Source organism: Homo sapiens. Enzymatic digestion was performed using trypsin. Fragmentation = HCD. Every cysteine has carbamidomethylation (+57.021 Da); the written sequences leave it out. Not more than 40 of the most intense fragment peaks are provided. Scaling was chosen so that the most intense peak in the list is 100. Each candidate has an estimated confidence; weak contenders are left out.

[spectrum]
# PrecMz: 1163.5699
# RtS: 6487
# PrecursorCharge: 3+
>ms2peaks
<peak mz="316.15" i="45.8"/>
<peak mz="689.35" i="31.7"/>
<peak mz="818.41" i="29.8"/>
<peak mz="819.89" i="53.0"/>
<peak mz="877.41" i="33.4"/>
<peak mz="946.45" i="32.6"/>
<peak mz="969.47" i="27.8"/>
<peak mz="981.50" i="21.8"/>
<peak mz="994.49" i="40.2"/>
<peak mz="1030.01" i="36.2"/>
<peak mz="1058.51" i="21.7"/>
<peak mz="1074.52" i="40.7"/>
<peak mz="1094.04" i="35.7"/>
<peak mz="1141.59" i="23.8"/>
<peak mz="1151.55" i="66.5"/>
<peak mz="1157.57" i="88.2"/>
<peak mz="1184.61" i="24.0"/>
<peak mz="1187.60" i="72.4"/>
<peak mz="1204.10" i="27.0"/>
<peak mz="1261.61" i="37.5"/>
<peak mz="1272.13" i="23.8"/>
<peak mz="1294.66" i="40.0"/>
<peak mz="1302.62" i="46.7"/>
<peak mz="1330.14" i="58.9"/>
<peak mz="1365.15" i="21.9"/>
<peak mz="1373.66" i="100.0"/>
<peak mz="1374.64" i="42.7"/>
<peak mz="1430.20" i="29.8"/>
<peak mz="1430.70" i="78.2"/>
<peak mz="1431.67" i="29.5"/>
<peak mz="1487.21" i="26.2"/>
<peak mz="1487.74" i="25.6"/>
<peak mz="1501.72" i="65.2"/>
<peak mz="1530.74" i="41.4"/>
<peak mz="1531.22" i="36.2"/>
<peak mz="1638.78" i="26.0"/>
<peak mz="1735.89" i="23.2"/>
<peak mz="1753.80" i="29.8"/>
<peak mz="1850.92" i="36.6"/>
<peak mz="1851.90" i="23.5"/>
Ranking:
  LSN[Deamidated]LSNLSHDLVQEAIDHAQDLQQEANELSR [good]
Elemental formula: C145H234N44O56
Calculated mass: 3487.6815 Da
Bonds covered: 20 of 30
Species: Homo sapiens
Neutral mass: 3487.688 Da
Residues the ladder does not order: L1-N3, L11-V12, Q13-E14, A15-I16, A26-R31
Identified fragments: y24^2+ (1373.66), precursor-H2O^3+ (1157.57), y12 (1430.70), y10 (1187.60), b21^2+ (1151.55), y13 (1501.72), y23^2+ (1330.14), y14^2+ (819.89), y11 (1302.62), b3 (316.15), y27^2+ (1530.74), y9 (1074.52), b18^2+ (994.49), b12 (1294.66), y22^2+ (1261.61), b17 (1850.92), b19^2+ (1030.01), b20^2+ (1094.04), y15^2+ (877.41), y8 (946.45), y6 (689.35), y25^2+ (1430.20), y7 (818.41), y15 (1753.80), y17^2+ (969.47), y21^2+ (1204.10), y26^2+ (1487.21), y14 (1638.78), b23^2+ (1272.13), b16 (1735.89), y24-NH3^2+ (1365.15)